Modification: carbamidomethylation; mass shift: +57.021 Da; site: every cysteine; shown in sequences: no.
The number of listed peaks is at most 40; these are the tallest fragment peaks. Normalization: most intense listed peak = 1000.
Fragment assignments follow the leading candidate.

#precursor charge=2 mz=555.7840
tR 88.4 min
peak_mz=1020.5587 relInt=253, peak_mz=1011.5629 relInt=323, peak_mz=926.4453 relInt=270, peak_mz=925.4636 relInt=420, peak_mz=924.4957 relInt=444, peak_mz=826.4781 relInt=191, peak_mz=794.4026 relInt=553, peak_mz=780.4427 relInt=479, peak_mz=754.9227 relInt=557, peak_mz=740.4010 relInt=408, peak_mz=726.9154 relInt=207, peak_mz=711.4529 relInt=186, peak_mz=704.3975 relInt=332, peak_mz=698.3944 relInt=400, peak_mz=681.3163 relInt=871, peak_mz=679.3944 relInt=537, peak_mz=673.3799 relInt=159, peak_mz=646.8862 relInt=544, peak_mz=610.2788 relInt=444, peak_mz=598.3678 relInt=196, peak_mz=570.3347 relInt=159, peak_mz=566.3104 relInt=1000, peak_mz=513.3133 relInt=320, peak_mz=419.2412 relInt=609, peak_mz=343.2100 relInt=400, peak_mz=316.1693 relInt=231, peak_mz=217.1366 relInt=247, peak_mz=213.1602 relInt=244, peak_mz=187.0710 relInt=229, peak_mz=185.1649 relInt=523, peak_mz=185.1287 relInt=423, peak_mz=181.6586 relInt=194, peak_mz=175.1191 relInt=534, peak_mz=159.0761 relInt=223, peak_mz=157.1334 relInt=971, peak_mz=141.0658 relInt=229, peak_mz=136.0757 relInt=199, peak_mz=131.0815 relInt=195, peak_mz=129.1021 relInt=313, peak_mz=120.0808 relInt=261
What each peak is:
  175.12 y1
  419.24 y3
  566.31 y4
  679.39 y5
  780.44 y6
  924.50 y8
  187.07 b2
  159.08 a2
  120.08 Imm-F
Top candidate: ADGSTIFPFR 0.99
Theoretical neutral mass: 1109.5506 Da; Precursor error: +2.6 ppm; Cleavages seen: 6 of 9; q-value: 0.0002; Protein match: Probable trans-aconitate 2-methyltransferase (tam, P9WGA3); Neutral mass: 1109.553 Da; Order not fixed by the main ion series: A1-D2, G3-S4, P8-F9

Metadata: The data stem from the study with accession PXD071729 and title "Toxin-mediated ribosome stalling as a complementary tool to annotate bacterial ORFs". Sample source (organism): Mycobacterium tuberculosis H37Rv. Proteolytic enzyme: trypsin. Data acquired on Orbitrap Eclipse.